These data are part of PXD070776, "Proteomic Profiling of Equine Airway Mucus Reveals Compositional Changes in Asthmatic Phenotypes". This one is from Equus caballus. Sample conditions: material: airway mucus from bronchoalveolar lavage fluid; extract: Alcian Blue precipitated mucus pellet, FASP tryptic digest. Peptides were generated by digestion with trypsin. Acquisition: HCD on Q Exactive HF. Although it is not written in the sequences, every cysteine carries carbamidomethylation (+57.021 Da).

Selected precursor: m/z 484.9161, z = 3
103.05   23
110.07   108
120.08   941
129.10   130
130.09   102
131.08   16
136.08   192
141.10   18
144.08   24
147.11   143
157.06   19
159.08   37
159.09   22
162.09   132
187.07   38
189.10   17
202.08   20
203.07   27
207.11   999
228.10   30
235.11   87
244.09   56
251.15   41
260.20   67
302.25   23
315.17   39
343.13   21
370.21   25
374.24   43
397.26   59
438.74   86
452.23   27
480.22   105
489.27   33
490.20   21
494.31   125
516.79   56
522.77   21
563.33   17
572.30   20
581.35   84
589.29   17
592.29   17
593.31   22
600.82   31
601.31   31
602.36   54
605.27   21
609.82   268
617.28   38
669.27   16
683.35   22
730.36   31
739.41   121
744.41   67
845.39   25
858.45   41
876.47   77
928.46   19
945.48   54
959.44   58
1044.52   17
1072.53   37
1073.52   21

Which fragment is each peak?
| m/z | ion |
|---|---|
| 110.07 | immonium H |
| 120.08 | immonium F |
| 129.10 | y1-H2O |
| 130.09 | y1-NH3 |
| 147.11 | y1 |
| 159.08 | int. GE-CO |
| 187.07 | int. GE |
| 207.11 | a2 |
| 235.11 | b2 |
| 244.09 | int. GEG |
| 251.15 | int. HL |
| 260.20 | y2 |
| 370.21 | y6++ |
| 374.24 | y3 |
| 438.74 | y7++ |
| 480.22 | int. HLDN |
| 489.27 | y4 |
| 516.79 | y9++ |
| 572.30 | y10-H2O++ |
| 600.82 | y11-H2O++ |
| 601.31 | y11-NH3++ |
| 602.36 | y5 |
| 609.82 | y11++ |
| 683.35 | y12++ |
| 739.41 | y6 |
| 858.45 | y7-H2O |
| 876.47 | y7 |

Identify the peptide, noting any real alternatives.
SFGEGVHHLDNLK 0.99

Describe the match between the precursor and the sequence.
A theoretical m/z of 484.9125 puts the error at +7.4 ppm.

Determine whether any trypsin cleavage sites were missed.
None present.

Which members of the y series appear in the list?
y1, y2, y3, y4, y5, y6, y7, y9, y11 and y12.